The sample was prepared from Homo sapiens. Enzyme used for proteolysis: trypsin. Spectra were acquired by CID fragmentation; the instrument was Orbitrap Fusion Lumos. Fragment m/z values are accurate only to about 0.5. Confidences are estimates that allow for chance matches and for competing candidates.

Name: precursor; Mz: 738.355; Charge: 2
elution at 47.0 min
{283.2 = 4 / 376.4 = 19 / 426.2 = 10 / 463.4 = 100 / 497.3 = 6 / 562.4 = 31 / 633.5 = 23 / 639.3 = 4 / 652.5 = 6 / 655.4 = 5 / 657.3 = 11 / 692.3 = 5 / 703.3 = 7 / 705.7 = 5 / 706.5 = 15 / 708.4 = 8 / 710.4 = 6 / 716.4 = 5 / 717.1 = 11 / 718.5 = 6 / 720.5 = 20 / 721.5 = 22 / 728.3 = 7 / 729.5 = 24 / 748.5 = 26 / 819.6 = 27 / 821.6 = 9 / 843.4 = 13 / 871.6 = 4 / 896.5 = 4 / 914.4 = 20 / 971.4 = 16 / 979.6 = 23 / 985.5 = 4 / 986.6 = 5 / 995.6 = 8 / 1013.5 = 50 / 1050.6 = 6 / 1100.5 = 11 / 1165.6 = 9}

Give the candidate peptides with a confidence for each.
YFDAC[Carbamidomethyl]ADAVSK[TMT6plex]
Estimated probability: 0.99

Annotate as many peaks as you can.
y2+ (463.4), b9+ (1013.5), y3+ (562.4), y6+ (819.6), y5+ (748.5), precursor-H2O++ (729.5), y7+ (979.6), y4+ (633.5), b8+ (914.4), y1+ (376.4), b7+ (843.4), b10+ (1100.5), b5+ (657.3), b3+ (426.2), y9+ (1165.6), b9-H2O+ (995.6), b6+ (728.3), y8+ (1050.6), b4+ (497.3), b6-H2O+ (710.4), a9+ (985.5), b5-H2O+ (639.3), a2+ (283.2), b8-H2O+ (896.5)

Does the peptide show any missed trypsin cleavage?
It has none.